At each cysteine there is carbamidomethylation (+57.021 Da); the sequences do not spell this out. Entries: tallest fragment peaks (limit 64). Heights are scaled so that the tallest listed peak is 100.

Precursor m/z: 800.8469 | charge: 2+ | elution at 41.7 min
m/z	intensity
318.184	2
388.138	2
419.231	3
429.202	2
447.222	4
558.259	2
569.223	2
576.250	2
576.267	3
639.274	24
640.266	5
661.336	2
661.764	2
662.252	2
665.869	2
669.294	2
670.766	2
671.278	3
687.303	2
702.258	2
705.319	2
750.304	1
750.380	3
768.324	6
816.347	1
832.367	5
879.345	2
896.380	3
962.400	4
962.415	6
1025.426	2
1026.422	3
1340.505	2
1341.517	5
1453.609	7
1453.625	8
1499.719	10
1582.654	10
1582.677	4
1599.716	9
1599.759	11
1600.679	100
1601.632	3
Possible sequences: {"FLGEEEQEPEHQE": "99%"}
Elemental formula: C68H97N17O28
Calculated mass: 1599.6689 Da
Explained intensity: 69%
Cleavages seen: 9 of 12
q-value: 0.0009
Protein: Virion protein (A0A6M4B745)
Protein positions: 234-246
Measured neutral mass: 1599.679 Da
Order taken from the database: P9-Q12
Identified fragments:
m/z 318.184: b(3)
m/z 388.138: int EEE
m/z 419.231: a(4)
m/z 429.202: int LGEE
m/z 447.222: b(4)
m/z 558.259: b(5)-H2O
m/z 569.223: y(9)-NH3^2
m/z 576.267: b(5)
m/z 639.274: y(5)
m/z 661.764: y(11)-H2O^2
m/z 662.252: y(11)-NH3^2
m/z 670.766: y(11)^2
m/z 687.303: b(6)-H2O
m/z 705.319: b(6)
m/z 750.304: y(6)-H2O
m/z 768.324: y(6)
m/z 816.347: b(7)-NH3
m/z 879.345: y(7)-NH3
m/z 896.380: y(7)
m/z 962.415: b(8)
m/z 1025.426: y(8)
m/z 1340.505: y(11)
m/z 1453.609: y(12)
m/z 1453.625: b(12)
m/z 1600.679: p

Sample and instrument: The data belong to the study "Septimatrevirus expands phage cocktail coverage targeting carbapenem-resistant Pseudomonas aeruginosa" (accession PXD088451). The digestion used trypsin. Mass spectrometer used: timsTOF HT.